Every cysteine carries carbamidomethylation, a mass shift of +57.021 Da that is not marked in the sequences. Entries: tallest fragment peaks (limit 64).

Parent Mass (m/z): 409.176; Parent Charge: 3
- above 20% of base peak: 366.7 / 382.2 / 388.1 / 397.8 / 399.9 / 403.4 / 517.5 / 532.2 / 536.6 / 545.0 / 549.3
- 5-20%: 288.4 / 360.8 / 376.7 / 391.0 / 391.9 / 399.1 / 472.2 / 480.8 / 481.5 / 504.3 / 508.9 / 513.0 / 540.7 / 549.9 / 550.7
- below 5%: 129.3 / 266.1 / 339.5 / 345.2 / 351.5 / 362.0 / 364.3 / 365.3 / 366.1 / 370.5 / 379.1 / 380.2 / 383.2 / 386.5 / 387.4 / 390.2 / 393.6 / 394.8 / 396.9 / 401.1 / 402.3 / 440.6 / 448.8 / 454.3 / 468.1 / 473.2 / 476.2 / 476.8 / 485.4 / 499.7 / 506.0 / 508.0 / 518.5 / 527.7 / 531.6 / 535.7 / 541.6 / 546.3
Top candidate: QSHRT[Phospho]NQM[Oxidation]K
Posterior probability: 45%
Runners-up: QS[Phospho]HRTNQM[Oxidation]K (prob. 45%)
Marked peaks for the first candidate:
549.3: y8++
366.7: y8+++
403.4: p-H2O+++
376.7: p-H3PO4+++
360.8: b8+++ or y8-H2O+++

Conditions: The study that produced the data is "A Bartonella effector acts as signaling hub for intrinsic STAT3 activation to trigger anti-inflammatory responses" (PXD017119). Taxon: Mus musculus. Sample conditions: strain: JAWS II; extract: TiO2 phosphopeptide enrichment. Instrument used: LTQ Orbitrap Elite. Fragment masses are of low resolution, good to about 0.5 m/z.